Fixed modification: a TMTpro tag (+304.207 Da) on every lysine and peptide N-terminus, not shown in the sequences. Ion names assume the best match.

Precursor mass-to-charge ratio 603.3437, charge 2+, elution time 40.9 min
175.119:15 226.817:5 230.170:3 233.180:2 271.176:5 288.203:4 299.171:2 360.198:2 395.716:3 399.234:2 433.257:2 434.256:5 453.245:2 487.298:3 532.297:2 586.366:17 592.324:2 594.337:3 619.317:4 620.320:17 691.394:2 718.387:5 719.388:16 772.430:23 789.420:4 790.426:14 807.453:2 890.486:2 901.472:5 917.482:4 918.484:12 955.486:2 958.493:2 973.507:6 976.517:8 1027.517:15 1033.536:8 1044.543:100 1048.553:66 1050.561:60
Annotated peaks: 175.12 y1; 271.18 y2-NH3; 288.20 y2; 299.17 internal-VAQ; 399.23 y3-NH3; 434.26 b1; 487.30 y4; 586.37 y5; 592.32 a3; 594.34 parent-H2O++; 620.32 b3; 691.39 a4; 719.39 b4; 772.43 y7; 790.43 b5; 890.49 a6; 918.48 b6
Call: EGEVAQIR
Match probability: 0.99
PTMs: only the fixed ones
Elemental formula: C45[13C]7H89N13[15N]2O17
Calculated mass: 1204.6736 Da
Mass error: -0.7 ppm
Bonds covered: 6 of 7
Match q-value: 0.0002
From protein: Thiol:disulfide interchange protein dsbA (dsbA, Q6MLA8)
Species: Bdellovibrio bacteriovorus
Precursor neutral mass: 1204.673 Da
Residues whose order the peaks leave open: G2-E3

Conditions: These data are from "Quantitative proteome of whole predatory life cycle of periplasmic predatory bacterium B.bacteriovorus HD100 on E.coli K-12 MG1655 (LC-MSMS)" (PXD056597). The analysed material came from Bdellovibrio bacteriovorus HD100. Digest: trypsin. Mass spectrometer used: Orbitrap Fusion Lumos.